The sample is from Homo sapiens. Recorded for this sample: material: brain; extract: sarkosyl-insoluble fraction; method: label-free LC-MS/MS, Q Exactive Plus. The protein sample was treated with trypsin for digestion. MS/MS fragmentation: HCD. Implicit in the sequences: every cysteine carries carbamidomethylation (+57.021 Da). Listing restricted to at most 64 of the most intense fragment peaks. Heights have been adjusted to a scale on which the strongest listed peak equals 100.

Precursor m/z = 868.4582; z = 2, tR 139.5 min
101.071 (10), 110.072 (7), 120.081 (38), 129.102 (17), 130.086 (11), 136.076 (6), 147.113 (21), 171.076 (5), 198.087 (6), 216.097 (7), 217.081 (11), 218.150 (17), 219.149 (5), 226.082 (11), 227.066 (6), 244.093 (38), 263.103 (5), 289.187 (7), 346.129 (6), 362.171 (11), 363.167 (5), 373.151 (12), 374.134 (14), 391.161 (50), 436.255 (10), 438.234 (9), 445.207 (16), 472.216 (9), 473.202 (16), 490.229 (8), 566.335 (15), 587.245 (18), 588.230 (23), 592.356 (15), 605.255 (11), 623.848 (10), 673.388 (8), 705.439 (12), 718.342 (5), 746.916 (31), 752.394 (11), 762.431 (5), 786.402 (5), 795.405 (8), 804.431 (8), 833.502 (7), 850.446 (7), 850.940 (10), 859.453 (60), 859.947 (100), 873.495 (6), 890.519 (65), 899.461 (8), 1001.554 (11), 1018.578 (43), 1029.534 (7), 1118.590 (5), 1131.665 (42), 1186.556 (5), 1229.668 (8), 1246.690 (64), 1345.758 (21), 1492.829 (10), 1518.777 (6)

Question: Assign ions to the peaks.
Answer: parent-NH3++ at 859.947; y8 at 890.519; y11 at 1246.690; parent-H2O++ at 859.453; b3 at 391.161; y9 at 1018.578; y10 at 1131.665; immonium F at 120.081; b2 at 244.093; y13++ at 746.916; b5-NH3 at 588.230; y1 at 147.113; y12 at 1345.758; b5-H2O at 587.245; y2 at 218.150; y1-H2O at 129.102; b4-NH3 at 473.202; y10++ at 566.335; y5 at 592.356; b3-NH3 at 374.134; y6 at 705.439; b3-H2O at 373.151; y9-NH3 at 1001.554; internal DFV at 362.171; b2-H2O at 226.082; b5 at 605.255; y1-NH3 at 130.086; y4 at 436.255; y11++ at 623.848; y13 at 1492.829; a1 at 101.071; b4-H2O at 472.216; y11-NH3 at 1229.668; y12++ at 673.388; y14++ at 804.431; b4 at 490.229; b14++ at 795.405; y7 at 833.502; y3 at 289.187; a2 at 216.097; b2-NH3 at 227.066; b13 at 1518.777; y8-NH3 at 873.495; internal DF at 263.103; b14-H2O++ at 786.402; a3 at 363.167; b6 at 718.342

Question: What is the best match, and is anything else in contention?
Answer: QDFVDLQGQLRFAAK
Reliability: 99%

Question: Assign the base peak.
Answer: Peak m/z 859.947 -> parent-NH3++: the whole peptide after loss of ammonia.